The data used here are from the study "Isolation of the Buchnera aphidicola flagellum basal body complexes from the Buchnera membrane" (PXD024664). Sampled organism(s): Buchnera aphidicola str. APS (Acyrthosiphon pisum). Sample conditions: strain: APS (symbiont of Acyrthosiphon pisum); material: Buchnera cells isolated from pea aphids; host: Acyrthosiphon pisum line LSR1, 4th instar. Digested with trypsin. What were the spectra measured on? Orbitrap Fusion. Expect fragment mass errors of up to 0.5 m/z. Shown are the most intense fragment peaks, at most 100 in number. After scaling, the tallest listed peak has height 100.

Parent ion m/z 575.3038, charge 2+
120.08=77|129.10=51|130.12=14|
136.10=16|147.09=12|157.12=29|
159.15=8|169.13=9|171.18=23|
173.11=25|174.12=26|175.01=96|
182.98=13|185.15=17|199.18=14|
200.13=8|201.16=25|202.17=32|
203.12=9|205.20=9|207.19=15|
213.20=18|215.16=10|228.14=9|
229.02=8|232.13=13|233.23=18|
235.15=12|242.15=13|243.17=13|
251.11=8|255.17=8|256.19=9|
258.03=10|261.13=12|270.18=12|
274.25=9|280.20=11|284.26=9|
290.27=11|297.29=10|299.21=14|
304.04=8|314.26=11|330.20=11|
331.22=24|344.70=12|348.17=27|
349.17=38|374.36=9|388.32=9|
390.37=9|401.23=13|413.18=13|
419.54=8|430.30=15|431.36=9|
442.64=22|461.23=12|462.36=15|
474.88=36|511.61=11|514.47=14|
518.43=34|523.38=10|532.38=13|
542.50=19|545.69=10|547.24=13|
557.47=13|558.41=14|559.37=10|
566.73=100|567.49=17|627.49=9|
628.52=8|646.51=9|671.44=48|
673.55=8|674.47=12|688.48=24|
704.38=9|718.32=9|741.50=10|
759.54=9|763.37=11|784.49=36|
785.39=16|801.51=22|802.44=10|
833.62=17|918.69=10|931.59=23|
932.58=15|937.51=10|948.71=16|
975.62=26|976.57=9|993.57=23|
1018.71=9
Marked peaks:
175.01	y1
430.30	y3
559.37	y4
688.48	y5
801.51	y6
948.71	y7
474.88	y7^2+
518.43	y8^2+
202.17	b2
349.17	b3
462.36	b4
975.62	b8
157.12	y1-H2O
314.26	y2-NH3
784.49	y6-NH3
931.59	y7-NH3
185.15	b2-NH3
174.12	a2
331.22	y2 or b3-H2O
566.73	precursor-H2O^2+
120.08	imm. F
785.39	y6-NH3 13C
932.58	y7-NH3 13C
976.57	b8 13C
Candidate: NSFIEEVRR
Estimated probability: 0.99
Alternatives: none close
Modified residues: none
Share of listed intensity explained: 42%
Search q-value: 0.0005
Source protein: 6-phosphogluconate dehydrogenase, decarboxylating (gnd, P57208)
Protein positions: 315-323
Measured neutral mass: 1148.593 Da
Residues the ladder does not order: V7-R8